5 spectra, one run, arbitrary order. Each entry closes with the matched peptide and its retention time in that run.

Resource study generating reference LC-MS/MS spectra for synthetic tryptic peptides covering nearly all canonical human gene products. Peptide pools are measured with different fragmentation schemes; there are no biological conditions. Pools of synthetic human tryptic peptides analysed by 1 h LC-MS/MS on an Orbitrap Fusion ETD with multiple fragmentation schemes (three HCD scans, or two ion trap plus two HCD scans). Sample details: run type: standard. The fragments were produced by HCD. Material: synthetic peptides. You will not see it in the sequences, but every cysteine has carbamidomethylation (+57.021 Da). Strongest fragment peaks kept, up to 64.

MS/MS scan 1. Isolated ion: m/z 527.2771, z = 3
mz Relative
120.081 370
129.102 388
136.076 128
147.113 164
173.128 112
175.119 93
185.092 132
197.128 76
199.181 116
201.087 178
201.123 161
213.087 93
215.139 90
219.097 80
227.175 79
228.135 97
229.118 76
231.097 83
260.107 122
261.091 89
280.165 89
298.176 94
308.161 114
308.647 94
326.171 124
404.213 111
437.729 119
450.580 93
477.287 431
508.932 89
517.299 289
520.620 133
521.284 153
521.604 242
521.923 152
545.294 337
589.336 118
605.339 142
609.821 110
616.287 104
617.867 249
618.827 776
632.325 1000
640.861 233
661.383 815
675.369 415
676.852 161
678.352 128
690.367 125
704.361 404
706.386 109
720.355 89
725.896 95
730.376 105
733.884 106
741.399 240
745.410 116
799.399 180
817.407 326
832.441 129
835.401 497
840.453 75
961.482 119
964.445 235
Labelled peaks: 147.11 is y1 +K; 404.21 is y3 +QE; 517.30 is y4 +L; 632.33 is y5 +D; 745.41 is y6 +L; 832.44 is y7 +S; 961.48 is y8 +E; 545.29 is y9++ +K; 618.83 is y10++ +F; 675.37 is y11++ +I; 450.58 is y11+++; 725.90 is y12++ +T; 231.10 is b2 +ET; 129.10 is y1-H2O; 609.82 is y10-H2O++; 213.09 is b2-H2O; 326.17 is b3-H2O; 730.38 is b6-H2O; 817.41 is b7-H2O; 521.60 is p-NH3+++; 173.13 is internal SL-CO; 197.13 is internal TI-H2O; 201.12 is internal SL; 215.14 is internal TI; 229.12 is internal LD; 120.08 is immonium F
Best hit: ETIFKESLDLQEK
Probability: 0.99
Retention time: 36.4 min

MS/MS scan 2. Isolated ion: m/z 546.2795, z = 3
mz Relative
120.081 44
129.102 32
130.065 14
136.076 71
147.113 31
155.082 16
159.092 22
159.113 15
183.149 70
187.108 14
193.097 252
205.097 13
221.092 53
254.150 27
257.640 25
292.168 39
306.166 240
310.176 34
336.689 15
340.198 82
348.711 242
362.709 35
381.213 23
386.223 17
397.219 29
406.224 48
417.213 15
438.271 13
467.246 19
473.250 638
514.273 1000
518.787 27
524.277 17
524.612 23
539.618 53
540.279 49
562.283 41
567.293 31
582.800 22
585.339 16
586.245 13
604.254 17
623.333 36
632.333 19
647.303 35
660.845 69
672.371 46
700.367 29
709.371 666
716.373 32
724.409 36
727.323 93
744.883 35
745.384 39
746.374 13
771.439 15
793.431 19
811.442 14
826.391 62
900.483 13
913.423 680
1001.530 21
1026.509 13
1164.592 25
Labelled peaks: 147.11 is y1 +K; 310.18 is y2 +Y; 381.21 is y3 +A; 567.29 is y4 +W; 727.32 is y5 +C; 826.39 is y6 +V; 913.42 is y7 +S; 1026.51 is y8 +I; 562.28 is y9++ +P; 514.27 is b5; 257.64 is b5++; 306.17 is b6++ +P; 724.41 is b7 +I; 362.71 is b7++; 811.44 is b8 +S; 406.22 is b8++; 129.10 is y1-H2O; 120.08 is b2-NH3++; 793.43 is b8-H2O; 397.22 is b8-H2O++; 540.28 is p-H2O+++; 159.11 is internal VS-CO; 187.11 is internal VS; 136.08 is immonium Y; 159.09 is immonium W
Best hit: RVSGNPISVCWAYK
Probability: 0.99
Likely co-fragmented peptide: GYPGVYTEVSFYKK (3+), giving 221.09 is b2; 438.27 is y3; 585.34 is y4; 672.37 is y5; 771.44 is y6; 900.48 is y7; 1001.53 is y8; 1164.59 is y9
Retention time: 35.6 min

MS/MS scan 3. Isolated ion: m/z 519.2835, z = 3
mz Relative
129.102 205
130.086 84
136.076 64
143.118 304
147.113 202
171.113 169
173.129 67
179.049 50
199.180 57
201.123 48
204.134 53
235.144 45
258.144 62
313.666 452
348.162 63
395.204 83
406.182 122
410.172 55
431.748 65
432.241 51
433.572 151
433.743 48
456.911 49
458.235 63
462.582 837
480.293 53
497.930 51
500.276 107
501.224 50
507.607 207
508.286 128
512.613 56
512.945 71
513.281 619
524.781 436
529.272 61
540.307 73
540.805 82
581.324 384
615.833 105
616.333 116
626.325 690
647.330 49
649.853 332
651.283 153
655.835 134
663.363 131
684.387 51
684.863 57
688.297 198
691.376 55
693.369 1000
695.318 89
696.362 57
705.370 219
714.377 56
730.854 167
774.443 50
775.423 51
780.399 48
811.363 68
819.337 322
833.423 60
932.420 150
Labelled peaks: 147.11 is y1 +K; 663.36 is y5; 432.24 is y7++ +SL; 524.78 is y9++ +GQ; 581.32 is y10++ +L; 649.85 is y11++ +H; 433.57 is y11+++; 462.58 is y12+++ +S; 500.28 is y13+++ +L; 171.11 is b2 +GL; 258.14 is b3 +S; 395.20 is b4 +H; 508.29 is b5 +L; 693.37 is b7 +GQ; 780.40 is b8 +S; 655.84 is b12++; 705.37 is b13++ +V; 129.10 is y1-H2O; 130.09 is y1-NH3; 696.36 is b13-H2O++; 143.12 is a2; 480.29 is a5; 513.28 is p-H2O+++; 173.13 is internal LS-CO; 201.12 is internal LS
Best hit: GLSHLGQSLCRTVK
Probability: 0.99
Retention time: 25.4 min

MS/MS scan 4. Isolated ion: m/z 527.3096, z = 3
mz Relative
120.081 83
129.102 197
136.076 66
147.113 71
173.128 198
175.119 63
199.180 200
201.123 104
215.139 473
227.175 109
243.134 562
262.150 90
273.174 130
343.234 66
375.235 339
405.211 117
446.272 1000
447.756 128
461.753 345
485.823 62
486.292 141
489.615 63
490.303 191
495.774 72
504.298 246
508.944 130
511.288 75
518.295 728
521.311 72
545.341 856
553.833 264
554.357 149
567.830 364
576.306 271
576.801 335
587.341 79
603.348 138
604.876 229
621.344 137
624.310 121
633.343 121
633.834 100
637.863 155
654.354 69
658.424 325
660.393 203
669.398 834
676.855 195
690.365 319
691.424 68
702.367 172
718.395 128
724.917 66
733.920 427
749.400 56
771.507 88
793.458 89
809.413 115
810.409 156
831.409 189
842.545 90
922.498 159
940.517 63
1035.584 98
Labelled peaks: 175.12 is y1 +R; 262.15 is y2 +S; 375.24 is y3 +L; 446.27 is y4 +A; 545.34 is y5 +V; 273.17 is y5++; 658.42 is y6 +L; 771.51 is y7 +L; 842.55 is y8 +A; 485.82 is y9++ +K; 554.36 is y10++ +H; 604.88 is y11++ +T; 669.40 is y12++ +E; 733.92 is y13++ +E; 489.62 is y13+++; 243.13 is b2 +LE; 809.41 is b7; 405.21 is b7++; 922.50 is b8 +L; 461.75 is b8++; 1035.58 is b9 +L; 518.30 is b9++; 567.83 is b10++ +V; 603.35 is b11++ +A; 660.39 is y12-H2O++; 724.92 is y13-H2O++; 215.14 is a2; 521.31 is p-H2O+++; 173.13 is internal LS-CO; 199.18 is internal LL-CO; 201.12 is internal LS; 227.18 is internal LL
Best hit: LEETHKALLVALSR
Probability: 0.99
Retention time: 32.8 min

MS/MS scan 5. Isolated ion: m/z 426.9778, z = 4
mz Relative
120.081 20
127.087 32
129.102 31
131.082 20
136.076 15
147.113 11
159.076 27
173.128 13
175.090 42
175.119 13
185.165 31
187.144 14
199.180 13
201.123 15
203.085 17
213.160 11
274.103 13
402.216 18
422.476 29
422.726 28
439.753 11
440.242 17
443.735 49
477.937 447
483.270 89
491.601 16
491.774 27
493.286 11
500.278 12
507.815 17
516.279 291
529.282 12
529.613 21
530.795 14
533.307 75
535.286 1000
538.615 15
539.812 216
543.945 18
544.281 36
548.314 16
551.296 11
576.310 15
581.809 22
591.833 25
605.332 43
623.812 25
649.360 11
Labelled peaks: 175.12 is y1 +R; 544.28 is y5; 443.74 is y7++ +WR; 500.28 is y8++ +L; 581.81 is y9++ +Y; 440.24 is y10+++ +R; 477.94 is y11+++ +L; 516.28 is y12+++ +D; 535.29 is y13+++ +G; 159.08 is b2 +TG; 274.10 is b3 +D; 131.08 is a2; 422.48 is p-H2O++++; 422.73 is p-NH3++++; 136.08 is immonium Y
Best hit: TGDLRYLWRPASNR
Probability: 0.99
Retention time: 32.9 min